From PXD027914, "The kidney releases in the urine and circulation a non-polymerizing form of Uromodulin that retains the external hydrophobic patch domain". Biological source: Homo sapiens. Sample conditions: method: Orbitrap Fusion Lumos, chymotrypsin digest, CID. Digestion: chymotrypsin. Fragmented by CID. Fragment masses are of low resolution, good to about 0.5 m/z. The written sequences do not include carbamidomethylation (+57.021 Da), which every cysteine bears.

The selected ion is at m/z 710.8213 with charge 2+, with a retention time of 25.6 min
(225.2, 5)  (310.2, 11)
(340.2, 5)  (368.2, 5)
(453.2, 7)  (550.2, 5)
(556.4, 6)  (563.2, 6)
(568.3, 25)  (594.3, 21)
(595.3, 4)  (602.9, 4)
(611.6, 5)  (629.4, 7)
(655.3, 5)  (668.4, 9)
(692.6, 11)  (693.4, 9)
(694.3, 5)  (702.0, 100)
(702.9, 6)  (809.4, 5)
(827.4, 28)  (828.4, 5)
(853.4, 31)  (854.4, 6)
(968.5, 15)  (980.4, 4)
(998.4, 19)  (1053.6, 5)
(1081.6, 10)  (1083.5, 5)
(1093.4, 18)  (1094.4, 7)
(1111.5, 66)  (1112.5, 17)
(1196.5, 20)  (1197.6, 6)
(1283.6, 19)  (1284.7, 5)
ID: HSDIDSGDGNIKY
Match confidence: 99%
Competing matches: none
Share of listed intensity explained: 85%
Backbone bonds with an ion: 9 of 12
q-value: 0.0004
Protein match: Cadherin-11 (CDH11, P55287)
Organism: Homo sapiens
Neutral mass: 1419.628 Da
Stretches of unproven order: G7-D8, G9-N10, K12-Y13
Peak labels: {"y2": 310.2, "y5": 594.3, "y8": 853.4, "y9": 968.5, "y10": 1081.6, "y11": 1196.5, "y12": 1283.6, "b2": 225.2, "b3": 340.2, "b4": 453.2, "b5": 568.3, "b6": 655.3, "b8": 827.4, "b10": 998.4, "b11": 1111.5, "b11^2": 556.4, "b5-H2O": 550.2, "b8-H2O": 809.4, "b10-H2O": 980.4, "b11-H2O": 1093.4, "a11": 1083.5, "precursor-H2O^2": 702.0, "y5 iso1": 595.3, "b8 iso1": 828.4, "y8 iso1": 854.4, "b11 iso1": 1112.5, "y11 iso1": 1197.6, "y12 iso1": 1284.7}